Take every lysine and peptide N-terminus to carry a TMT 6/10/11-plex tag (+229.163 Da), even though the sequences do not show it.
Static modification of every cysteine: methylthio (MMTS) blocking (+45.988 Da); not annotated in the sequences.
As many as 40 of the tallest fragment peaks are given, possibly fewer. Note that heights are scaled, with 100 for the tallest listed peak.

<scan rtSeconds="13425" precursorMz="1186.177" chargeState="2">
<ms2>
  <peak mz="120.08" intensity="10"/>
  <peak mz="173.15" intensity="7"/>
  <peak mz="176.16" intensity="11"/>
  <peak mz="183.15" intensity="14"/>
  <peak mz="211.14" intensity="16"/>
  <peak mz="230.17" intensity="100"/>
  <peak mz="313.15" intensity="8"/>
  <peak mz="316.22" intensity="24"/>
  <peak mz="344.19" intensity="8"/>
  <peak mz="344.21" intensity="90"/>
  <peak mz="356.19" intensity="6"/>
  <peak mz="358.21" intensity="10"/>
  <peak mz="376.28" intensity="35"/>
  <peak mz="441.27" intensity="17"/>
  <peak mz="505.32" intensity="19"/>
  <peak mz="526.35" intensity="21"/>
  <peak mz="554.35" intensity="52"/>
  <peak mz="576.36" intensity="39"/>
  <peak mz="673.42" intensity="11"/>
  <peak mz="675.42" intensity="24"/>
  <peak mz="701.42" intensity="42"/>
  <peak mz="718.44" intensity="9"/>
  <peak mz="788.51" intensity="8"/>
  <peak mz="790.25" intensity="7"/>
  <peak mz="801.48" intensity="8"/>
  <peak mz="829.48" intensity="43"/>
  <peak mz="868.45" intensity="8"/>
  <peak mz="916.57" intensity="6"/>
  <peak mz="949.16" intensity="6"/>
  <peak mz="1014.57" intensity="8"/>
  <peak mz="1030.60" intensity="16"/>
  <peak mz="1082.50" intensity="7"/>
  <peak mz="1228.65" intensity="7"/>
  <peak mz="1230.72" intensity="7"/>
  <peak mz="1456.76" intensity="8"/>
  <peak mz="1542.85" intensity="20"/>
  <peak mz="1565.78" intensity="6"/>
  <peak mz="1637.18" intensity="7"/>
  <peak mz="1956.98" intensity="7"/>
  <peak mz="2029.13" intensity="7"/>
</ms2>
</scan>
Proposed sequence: NPLFQPSQSLNQLVAEK
Assignment confidence: 99%
Chemical formula: C101[13C]8H177N25[15N]2O31; Theoretical neutral mass: 2370.3313 Da; Intensity explained: 87%; Bond coverage: 14 of 16; Protein: Hydroxyacyl-coenzyme A dehydrogenase, mitochondrial (HADH, A0A5F9CYQ8); Observed mass: 2370.339 Da; Residues the ladder does not order: P6-Q8
Peak annotations: 230.17 cleaved tag; 344.21 b1; 554.35 b3; 829.48 b5; 701.42 b4; 576.36 y3; 376.28 y1; 316.22 a1; 675.42 y4; 526.35 a3; 1542.85 y12; 505.32 y2; 441.27 b2; 1030.60 y7; 211.14 PL internal; 183.15 PL-CO internal; 673.42 a4; 358.21 PLF internal; 120.08 F immonium; 788.51 y5; 313.15 QPS internal; 801.48 a5; 1014.57 y16++; 1228.65 b9; 1230.72 y9; 916.57 y6; 356.19 LNQ internal

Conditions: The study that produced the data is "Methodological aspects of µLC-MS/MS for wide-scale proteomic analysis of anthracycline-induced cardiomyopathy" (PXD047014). The specimen is from Oryctolagus cuniculus. The sample: strain: New Zealand White; material: left ventricular myocardium; tmt channels: daunorubicin-treated and saline control, 3 animals each. Enzyme: trypsin. For these measurements the instrument was Q Exactive and fragmentation was done by HCD.